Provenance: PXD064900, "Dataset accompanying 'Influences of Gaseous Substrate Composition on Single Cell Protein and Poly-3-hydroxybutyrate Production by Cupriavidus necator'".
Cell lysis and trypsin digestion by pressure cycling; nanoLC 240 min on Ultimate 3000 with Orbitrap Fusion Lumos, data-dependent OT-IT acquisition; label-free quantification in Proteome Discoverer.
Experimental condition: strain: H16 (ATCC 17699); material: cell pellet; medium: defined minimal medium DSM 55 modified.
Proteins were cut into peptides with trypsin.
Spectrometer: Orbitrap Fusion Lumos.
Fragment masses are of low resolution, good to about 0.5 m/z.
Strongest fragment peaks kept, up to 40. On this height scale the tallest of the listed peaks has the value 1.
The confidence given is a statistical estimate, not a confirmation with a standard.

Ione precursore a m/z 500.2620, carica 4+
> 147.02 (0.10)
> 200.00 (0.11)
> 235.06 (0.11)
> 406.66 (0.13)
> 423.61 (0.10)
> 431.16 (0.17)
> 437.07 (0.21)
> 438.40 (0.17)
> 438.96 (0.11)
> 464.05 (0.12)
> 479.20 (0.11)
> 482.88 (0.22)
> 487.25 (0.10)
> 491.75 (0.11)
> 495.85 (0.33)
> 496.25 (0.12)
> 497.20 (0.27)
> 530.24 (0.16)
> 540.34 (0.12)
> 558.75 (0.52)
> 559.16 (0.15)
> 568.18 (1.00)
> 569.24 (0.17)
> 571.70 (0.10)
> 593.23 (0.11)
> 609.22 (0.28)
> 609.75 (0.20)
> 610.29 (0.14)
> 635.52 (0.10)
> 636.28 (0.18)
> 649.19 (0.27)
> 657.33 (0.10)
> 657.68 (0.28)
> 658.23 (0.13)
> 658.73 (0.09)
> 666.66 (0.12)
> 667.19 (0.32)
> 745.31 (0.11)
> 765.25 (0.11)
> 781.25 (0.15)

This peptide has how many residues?
20 residues in total.

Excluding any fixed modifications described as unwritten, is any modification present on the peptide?
Yes. Modification(s): cyclisation to pyroglutamate on the N-terminus.

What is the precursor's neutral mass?
M = (m/z − 1.00728) × 4 = 1997.019 Da.

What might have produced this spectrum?
(pyro)-QAAKDAVNTGADKAKDAVNK
P(correct): 0.99
Next best: -

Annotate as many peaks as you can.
{"b_6": 568.18, "y_11++": 558.75, "precursor-H2O++++": 495.85, "b_7": 667.19, "y_12++": 609.22, "b_5": 497.20, "b_6 M+1": 569.24, "y_4": 431.16, "y_10++": 530.24, "b_8": 781.25, "y_7": 745.31, "y_1": 147.02, "y_13-H2O++ or y_6-NH3": 657.33}

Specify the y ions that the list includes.
y1, y4, y7, y10, y11 and y12.

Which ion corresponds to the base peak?
The ion at m/z 568.18 is b_6, corresponding to the first 6 residues (QAAKDA), charge 1+.

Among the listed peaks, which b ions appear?
b5, b6, b7 and b8.

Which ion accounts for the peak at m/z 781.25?
What appears at m/z 781.25 is b_8, namely the first 8 residues (QAAKDAVN), charge 1+.